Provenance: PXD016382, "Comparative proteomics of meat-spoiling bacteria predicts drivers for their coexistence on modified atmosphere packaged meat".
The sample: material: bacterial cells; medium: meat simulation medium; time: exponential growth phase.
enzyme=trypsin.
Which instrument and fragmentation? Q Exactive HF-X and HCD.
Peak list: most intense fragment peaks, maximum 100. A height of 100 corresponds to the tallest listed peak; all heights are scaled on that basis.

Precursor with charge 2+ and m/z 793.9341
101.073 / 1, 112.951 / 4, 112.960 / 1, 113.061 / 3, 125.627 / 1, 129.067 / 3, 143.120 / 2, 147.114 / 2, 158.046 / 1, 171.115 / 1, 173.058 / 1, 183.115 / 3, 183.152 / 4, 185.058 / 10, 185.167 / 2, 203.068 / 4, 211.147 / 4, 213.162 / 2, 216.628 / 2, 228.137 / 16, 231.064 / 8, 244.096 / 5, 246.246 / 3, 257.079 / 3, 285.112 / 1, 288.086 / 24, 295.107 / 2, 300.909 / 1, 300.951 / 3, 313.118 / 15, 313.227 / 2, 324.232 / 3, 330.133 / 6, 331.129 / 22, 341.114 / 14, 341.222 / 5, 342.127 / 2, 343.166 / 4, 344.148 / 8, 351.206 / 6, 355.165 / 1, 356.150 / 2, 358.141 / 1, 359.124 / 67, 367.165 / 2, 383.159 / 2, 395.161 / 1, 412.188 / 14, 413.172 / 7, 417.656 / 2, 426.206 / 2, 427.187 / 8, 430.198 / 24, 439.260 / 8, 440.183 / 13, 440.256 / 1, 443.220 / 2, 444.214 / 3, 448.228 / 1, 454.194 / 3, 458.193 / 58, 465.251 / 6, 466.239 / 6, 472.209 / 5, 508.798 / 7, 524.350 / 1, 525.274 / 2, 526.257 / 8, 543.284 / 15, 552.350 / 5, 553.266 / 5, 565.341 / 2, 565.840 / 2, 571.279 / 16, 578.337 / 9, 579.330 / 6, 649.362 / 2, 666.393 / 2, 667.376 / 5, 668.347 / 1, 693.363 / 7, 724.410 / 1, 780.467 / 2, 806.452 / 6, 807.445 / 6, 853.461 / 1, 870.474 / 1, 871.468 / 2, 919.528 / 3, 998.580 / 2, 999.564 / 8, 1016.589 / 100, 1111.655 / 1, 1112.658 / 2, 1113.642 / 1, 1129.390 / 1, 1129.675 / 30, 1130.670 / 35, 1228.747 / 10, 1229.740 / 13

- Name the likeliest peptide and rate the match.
  N(deam)DGAVLPILDLNGFK
Match probability: 99%

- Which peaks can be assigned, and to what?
  101.073 is int GA-CO, 129.067 is int GA, 143.120 is int AV-CO, 147.114 is y1, 171.115 is int AV, 173.058 is int DG, 183.152 is int LP-CO, 185.167 is int VL-CO, 203.068 is a2, 211.147 is int LP, 213.162 is int VL, 228.137 is int LN, 231.064 is b2, 244.096 is int DGA, 288.086 is b3, 324.232 is int LPI, 331.129 is a4, 341.114 is b4-H2O, 341.222 is int GAVL, 343.166 is int DLN, 351.206 is y3, 359.124 is b4, 430.198 is a5, 439.260 is int PILD, 440.183 is b5-H2O, 448.228 is y4-NH3, 458.193 is b5, 465.251 is y4, 508.798 is y9²⁺, 543.284 is a6, 552.350 is int PILDL, 553.266 is b6-H2O, 565.341 is y10²⁺, 565.840 is y10²⁺ M+1, 571.279 is b6, 578.337 is y5, 666.393 is int PILDLN, 693.363 is y6, 806.452 is y7, 919.528 is y8, 998.580 is y9-H2O, 999.564 is y9-NH3, 1016.589 is y9, 1111.655 is y10-H2O, 1112.658 is y10-NH3, 1129.675 is y10, 1130.670 is y10 M+1, 1228.747 is y11, 1229.740 is y11 M+1

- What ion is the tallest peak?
  The ion observed at m/z 1016.589 is y9. It represents the last 9 residues (PILDLNGFK), charge 1+.

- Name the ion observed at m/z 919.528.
  The peak at m/z 919.528 is y8: the last 8 residues (ILDLNGFK), charge 1+.

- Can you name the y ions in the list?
  y1, y3, y4, y5, y6, y7, y8, y9, y10 and y11.